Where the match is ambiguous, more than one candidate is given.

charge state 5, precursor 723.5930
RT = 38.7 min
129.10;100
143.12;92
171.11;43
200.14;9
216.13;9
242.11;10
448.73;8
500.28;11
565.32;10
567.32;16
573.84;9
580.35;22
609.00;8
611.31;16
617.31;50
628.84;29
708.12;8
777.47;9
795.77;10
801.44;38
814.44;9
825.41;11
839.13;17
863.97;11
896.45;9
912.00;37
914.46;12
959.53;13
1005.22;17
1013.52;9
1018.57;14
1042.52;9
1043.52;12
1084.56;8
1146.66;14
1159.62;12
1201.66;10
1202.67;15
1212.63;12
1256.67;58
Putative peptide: AVESSKPLSNAQPSGPLKPVGNAKPAETLKPMGNAK
How sure: high, 90%
Intensity explained: 73%
Bond coverage: 9 of 35
Protein: Myosin light chain kinase, smooth muscle (MYLK, Q15746)
Position in protein: 1007-1042
Order not fixed by the main ion series: A1-V2, E3-N10, P13-K18, P19-K24, A26-E27, T28-K30, P31-K36
Ions assigned:
m/z 129.10: y1-H2O
m/z 143.12: a2
m/z 171.11: b2
m/z 200.14: y2-H2O
m/z 216.13: internal SK
m/z 242.11: internal PSG
m/z 567.32: internal PVGNAK
m/z 580.35: internal PSGPLK
m/z 611.31: internal PLSNAQ
m/z 617.31: y6
m/z 628.84: y12++
m/z 801.44: y24+++
m/z 912.00: y18++
m/z 959.53: y9
m/z 1013.52: b10
m/z 1084.56: b11
m/z 1159.62: y11
m/z 1201.66: y24++
m/z 1212.63: b12
m/z 1256.67: y12

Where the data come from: The material is from Homo sapiens. Sample details: clinical group: histologically normal; time: adult; material: colon; extract: basic reversed-phase peptide fractionation; method: basic reversed-phase fractionation, LTQ Orbitrap Elite; fraction: 11. The protease used was trypsin. Fragment ions were generated by HCD.